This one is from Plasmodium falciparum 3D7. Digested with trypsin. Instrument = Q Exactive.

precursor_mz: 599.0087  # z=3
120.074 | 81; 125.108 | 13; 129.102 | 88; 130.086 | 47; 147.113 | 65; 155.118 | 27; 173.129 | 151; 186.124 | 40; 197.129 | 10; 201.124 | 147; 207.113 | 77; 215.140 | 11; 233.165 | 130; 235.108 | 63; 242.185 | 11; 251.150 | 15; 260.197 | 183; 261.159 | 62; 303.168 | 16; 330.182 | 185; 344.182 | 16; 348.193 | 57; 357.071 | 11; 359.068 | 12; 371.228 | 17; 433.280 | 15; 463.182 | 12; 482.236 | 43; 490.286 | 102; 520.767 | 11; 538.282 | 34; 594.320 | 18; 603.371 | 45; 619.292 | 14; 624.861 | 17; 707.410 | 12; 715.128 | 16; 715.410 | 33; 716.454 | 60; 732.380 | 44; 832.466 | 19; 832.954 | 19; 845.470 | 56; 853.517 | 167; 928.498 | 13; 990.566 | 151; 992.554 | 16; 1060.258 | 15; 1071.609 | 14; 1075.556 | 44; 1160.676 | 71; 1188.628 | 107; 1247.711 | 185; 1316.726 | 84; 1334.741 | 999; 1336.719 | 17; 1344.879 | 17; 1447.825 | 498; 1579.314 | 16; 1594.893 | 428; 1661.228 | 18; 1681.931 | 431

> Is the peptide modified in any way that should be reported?
No, none to report.

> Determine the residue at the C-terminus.
K, lysine.

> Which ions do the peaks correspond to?
147.113 y1+ +K
260.197 y2+ +L
490.286 y4+ +TE
603.371 y5+ +I
716.454 y6+ +L
853.517 y7+ +H
990.566 y8+ +H
1160.676 y10+ +GL
1247.711 y11+ +S
1334.741 y12+ +S
1447.825 y13+ +L
1594.893 y14+ +F
1681.931 y15+ +S
201.124 b2+ +LS
348.193 b3+ +F
129.102 y1-H2O+
130.086 y1-NH3+
242.185 y2-H2O+
371.228 y3-H2O+
1316.726 y12-H2O+
715.410 y13-H2O++
832.466 y15-H2O++
832.954 y15-NH3++
330.182 b3-H2O+
173.129 a2+
197.129 internal-IT-H2O
207.113 internal-SF-CO
215.140 internal-IT
233.165 internal-FL-CO
235.108 internal-SF
251.150 internal-LH
261.159 internal-FL
344.182 internal-ITE

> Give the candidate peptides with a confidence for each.
LSFLSSGLHHLITELK [firm, 99%]

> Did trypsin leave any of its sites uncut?
No site was missed.

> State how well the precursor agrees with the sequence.
From the calculated m/z, 599.0086, an error of +0.2 ppm follows.

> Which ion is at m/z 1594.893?
m/z 1594.893 is y14+: the last 14 residues (FLSSGLHHLITELK), charge 1+.